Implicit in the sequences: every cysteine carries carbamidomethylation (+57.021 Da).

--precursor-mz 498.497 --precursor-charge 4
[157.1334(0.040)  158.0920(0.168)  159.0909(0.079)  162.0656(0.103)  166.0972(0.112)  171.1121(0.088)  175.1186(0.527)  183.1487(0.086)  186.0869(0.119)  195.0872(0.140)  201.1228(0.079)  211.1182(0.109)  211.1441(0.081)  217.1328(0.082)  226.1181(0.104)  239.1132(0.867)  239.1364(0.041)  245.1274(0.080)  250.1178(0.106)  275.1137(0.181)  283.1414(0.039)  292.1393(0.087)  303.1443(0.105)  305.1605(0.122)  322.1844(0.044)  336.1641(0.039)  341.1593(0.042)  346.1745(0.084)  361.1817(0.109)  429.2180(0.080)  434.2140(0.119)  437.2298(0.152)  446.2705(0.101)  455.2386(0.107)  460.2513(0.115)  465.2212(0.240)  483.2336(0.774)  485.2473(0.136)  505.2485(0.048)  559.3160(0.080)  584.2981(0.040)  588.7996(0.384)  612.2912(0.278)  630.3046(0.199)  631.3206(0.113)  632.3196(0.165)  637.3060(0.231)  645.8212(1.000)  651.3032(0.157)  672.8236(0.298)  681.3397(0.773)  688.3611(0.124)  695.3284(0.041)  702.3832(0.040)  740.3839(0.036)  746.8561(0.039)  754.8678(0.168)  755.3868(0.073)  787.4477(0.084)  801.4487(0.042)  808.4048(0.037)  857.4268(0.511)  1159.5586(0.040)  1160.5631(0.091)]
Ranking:
1. HTPFFANYRPQFYFR (99%)
Mods: none; From protein: Elongation factor Tu (tuf1, Q5LMR5); Position in protein: 317-331; Organism: Ruegeria pomeroyi; Neutral mass: 1989.959 Da; Order taken from the database: H1-T2, Y8-R9, P10-Q11
Annotated peaks: 645.8212 = y9²⁺, 239.1132 = b2, 483.2336 = b4, 681.3397 = y10²⁺, 175.1186 = y1, 857.4268 = y6, 588.7996 = y8²⁺, 672.8236 = y10-NH3²⁺, 612.2912 = b5-H2O, 465.2212 = b4-H2O, 637.3060 = y9-NH3²⁺, 630.3046 = b5, 754.8678 = y11²⁺, 158.0920 = y1-NH3, 632.3196 = y4, 485.2473 = y3, 305.1605 = y2-NH3, 186.0869 = int. AN, 434.2140 = int. NYR, 211.1182 = a2, 455.2386 = a4, 226.1181 = int. PQ, 346.1745 = int. TPF, 217.1328 = int. PF-CO, 245.1274 = int. PF, 429.2180 = y6²⁺, 505.2485 = int. ANYR, 322.1844 = y2, 1159.5586 = y8-NH3, 336.1641 = b3

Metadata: The study's record names Alteromonas macleodii and Ruegeria pomeroyi DSS-3. Recorded for this sample: strain: DSS-3; material: cells; medium: acetate. The sample was digested using trypsin. The mass spectrometer used for acquisition was Orbitrap Fusion.